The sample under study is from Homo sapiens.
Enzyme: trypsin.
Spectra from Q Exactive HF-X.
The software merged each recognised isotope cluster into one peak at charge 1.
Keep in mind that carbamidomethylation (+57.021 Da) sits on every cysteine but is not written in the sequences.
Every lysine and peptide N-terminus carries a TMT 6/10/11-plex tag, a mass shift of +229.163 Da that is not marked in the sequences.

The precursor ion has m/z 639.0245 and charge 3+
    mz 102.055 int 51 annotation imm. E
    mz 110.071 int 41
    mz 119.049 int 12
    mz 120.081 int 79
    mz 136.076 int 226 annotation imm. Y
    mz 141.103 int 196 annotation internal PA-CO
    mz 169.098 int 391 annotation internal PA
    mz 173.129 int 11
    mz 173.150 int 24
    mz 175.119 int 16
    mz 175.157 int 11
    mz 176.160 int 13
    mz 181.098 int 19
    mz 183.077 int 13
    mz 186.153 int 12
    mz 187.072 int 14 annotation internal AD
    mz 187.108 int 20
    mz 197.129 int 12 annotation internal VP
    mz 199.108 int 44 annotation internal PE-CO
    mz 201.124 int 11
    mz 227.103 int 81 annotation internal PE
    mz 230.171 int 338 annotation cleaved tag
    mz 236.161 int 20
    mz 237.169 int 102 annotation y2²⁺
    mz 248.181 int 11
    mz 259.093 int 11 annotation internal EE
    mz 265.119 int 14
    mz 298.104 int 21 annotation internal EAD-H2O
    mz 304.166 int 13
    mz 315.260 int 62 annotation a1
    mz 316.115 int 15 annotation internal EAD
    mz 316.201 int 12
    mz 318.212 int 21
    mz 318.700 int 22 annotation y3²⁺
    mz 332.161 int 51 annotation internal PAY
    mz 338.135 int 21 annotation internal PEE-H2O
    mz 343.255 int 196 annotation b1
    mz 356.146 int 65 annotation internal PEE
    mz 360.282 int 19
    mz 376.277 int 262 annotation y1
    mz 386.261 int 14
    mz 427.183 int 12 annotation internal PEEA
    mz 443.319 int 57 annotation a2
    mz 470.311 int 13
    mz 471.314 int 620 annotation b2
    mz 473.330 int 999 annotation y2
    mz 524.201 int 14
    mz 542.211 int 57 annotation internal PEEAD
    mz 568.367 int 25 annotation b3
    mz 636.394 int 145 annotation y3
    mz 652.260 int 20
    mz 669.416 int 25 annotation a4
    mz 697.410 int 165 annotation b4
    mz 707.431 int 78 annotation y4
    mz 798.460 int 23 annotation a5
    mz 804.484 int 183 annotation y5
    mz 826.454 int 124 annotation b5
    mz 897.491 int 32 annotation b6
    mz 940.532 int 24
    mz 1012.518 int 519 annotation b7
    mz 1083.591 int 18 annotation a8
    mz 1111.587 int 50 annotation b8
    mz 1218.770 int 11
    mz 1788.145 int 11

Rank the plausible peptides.
LQPEEADVPAYPK
Estimated probability: 0.99

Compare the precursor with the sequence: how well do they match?
Error in ppm: +0.7 (calculated m/z 639.0241).

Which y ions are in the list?
y1, y2, y3, y4 and y5.